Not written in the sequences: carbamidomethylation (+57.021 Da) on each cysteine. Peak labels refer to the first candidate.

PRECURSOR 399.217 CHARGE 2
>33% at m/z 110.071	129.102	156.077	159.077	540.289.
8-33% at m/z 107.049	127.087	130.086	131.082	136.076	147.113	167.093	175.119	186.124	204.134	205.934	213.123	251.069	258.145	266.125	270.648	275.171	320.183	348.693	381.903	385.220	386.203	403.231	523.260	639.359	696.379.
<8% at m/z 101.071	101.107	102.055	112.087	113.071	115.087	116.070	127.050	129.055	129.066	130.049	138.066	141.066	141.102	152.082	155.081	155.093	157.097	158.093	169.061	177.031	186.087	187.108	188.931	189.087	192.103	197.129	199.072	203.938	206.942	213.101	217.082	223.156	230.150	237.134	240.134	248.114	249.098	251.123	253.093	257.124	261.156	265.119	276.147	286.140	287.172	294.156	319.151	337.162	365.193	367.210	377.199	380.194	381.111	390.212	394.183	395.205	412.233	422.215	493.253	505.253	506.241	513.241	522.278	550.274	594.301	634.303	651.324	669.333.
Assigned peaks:
Q immonium	101.071
K immonium	101.107
H immonium	110.071
int(AG)	129.066
y1-H2O	129.102
y1-NH3	130.086
a2	131.082
b2-H2O	141.066
y1	147.113
int(GV)	157.097
b2	159.077
y2-H2O	186.124
y2-NH3	187.108
y2	204.134
a3	230.150
int(VH)	237.134
b3-H2O	240.134
int(QAG)	257.124
b3	258.145
int(HQ)	266.125
y5 2+	270.648
y3	275.171
int(GVH)	294.156
y6 2+	320.183
int(HQA)	337.162
y7 2+	348.693
int(VHQ)	365.193
a4	367.210
y4-H2O	385.220
y4-NH3	386.203
prec-H2O 2+	390.212
int(HQAG)	394.183
b4	395.205
y4	403.231
int(GVHQ)	422.215
b5-H2O	505.253
b5-NH3	506.241
b5	523.260
y5	540.289
b6	594.301
y6	639.359
b7	651.324
y7	696.379
Match: TGVHQAGK
Posterior probability: 0.99
Runners-up: nothing close
PTMs: none
Monoisotopic mass: 796.4192 Da
Explained intensity: 62%
Bonds covered: 7 of 7
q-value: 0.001
From protein: Suprabasin (SBSN, Q6UWP8)
Residues: 482-489
Organism: Homo sapiens
Peptide ends: one end was not made by the enzyme

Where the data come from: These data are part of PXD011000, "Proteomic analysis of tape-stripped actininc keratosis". The sample material stems from Homo sapiens. Sample details: material: skin stratum corneum (tape strip); clinical group: actinic keratosis lesion. Cleavage enzyme: trypsin. Acquisition: HCD on Q Exactive.